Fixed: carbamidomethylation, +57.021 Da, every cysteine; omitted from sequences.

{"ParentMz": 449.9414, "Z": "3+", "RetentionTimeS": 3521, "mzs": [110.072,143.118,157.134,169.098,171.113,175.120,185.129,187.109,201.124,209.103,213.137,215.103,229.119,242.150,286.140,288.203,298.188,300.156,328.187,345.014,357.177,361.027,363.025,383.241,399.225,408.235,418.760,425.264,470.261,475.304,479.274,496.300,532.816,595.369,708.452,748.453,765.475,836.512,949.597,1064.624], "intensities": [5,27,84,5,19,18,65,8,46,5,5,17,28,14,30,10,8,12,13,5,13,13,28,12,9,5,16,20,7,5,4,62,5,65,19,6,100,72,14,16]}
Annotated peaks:
175.120: y1 +R
288.203: y2 +I
425.264: y3 +H
213.137: y3++
496.300: y4 +A
595.369: y5 +V
298.188: y5++
708.452: y6 +L
765.475: y7 +G
383.241: y7++
836.512: y8 +A
418.760: y8++
949.597: y9 +L
475.304: y9++
1064.624: y10 +D
532.816: y10++
185.129: b2 +LA
399.225: b4 +VD
408.235: y3-NH3
479.274: y4-NH3
748.453: y7-NH3
157.134: a2
143.118: int AV-CO
171.113: int AV
187.109: int VD-CO
201.124: int DL-CO
209.103: int AH
215.103: int VD
229.119: int DL
242.150: int LAG
286.140: int AVD
300.156: int DLA
328.187: int VDL
357.177: int DLAG
110.072: immonium H
Peptide: LAVDLAGLVAHIR - very strong, 99%
Monoisotopic mass: 1346.8034 Da; Error: -0.8 ppm; Share of listed intensity explained: 94%; Backbone bonds with an ion: 11 of 12; Species: Gibberella zeae; Observed mass: 1346.802 Da; Order taken from the database: L1-A2

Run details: The sample was taken from Fusarium graminearum. Conditions of this sample: extract: stress granule-enriched fraction. Protein digestion was performed with trypsin. MS used: Q Exactive.